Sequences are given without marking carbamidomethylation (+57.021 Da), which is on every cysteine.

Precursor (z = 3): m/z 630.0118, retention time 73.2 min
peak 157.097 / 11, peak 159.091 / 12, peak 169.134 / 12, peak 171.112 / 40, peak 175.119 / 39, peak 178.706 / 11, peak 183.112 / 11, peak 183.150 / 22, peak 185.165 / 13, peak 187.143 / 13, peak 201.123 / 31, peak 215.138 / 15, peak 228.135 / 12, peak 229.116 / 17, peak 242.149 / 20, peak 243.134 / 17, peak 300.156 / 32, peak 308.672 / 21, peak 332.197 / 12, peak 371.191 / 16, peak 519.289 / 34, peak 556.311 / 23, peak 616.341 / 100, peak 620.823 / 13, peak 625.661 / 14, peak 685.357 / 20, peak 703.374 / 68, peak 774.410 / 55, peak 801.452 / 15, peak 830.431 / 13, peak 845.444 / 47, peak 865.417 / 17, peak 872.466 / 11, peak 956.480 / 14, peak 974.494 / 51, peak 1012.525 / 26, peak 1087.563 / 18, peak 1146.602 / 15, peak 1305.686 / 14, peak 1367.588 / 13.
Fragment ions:
mz,ion
171.112,b2
175.119,y1
183.112,internal SI-H2O
201.123,internal SI
215.138,internal LE-CO
243.134,internal LE
300.156,b3
308.672,y6++
332.197,internal LAF
371.191,b4
519.289,y5
616.341,y6
685.357,y7-H2O
703.374,y7
774.410,y8
801.452,b8
845.444,y9
956.480,y10-H2O
974.494,y10
1087.563,y11
1305.686,y13
Call: GLEAVLAFLEAASPSISGR
Match probability: 99%
Other candidates: none close
PTMs: none | Share of listed intensity explained: 70% | Backbone bonds with an ion: 12 of 18 | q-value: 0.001 | Order taken from the database: G1-L2, V5-L6, A7-F8, S15-G18

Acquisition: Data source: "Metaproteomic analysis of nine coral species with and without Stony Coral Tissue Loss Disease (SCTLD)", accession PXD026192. Conditions of this sample: organism: Dichocoenia stokesii; material: coral nubbin (tissue with skeleton). Enzyme used for proteolysis: trypsin. What were the spectra measured on? Orbitrap Fusion Lumos.